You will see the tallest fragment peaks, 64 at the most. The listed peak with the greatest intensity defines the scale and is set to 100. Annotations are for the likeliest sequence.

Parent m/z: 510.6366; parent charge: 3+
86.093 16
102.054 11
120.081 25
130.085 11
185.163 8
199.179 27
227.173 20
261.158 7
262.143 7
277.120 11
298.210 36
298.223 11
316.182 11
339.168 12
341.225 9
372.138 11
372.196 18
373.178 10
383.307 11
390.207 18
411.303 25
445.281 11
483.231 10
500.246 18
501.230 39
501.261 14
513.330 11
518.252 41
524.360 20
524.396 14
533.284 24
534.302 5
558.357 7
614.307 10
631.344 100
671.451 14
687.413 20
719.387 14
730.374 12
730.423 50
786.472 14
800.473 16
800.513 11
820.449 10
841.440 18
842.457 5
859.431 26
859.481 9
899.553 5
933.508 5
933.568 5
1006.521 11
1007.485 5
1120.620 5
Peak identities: 262.143 y_2; 518.252 y_4; 631.344 y_5; 730.423 y_6; 1006.521 y_8; 227.173 b_2; 298.210 b_3; 411.303 b_4; 671.451 b_6; 899.553 b_8; 130.085 y_1-17; 373.178 y_3-17; 500.246 y_4-18; 501.230 y_4-17; 614.307 y_5-17; 841.440 y_7-18; 199.179 a_2; 261.158 internal LF; 277.120 internal FE; 445.281 internal ALLF; 102.054 imm. E; 120.081 imm. F
Putative peptide: LLALLFEVLQQDK
Est. probability: 0.99
Close rivals: -
Mods: none; Formula: C72H120N16O20; Error: +1.0 ppm; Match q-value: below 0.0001; Organism: Homo sapiens; Order not shown by the fragments: D12-K13

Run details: The sample under study is from Homo sapiens. Experimental condition: material: induced pluripotent stem cells; strain: 32R1-P32. Digestion enzyme: trypsin. Source instrument: TripleTOF 5600.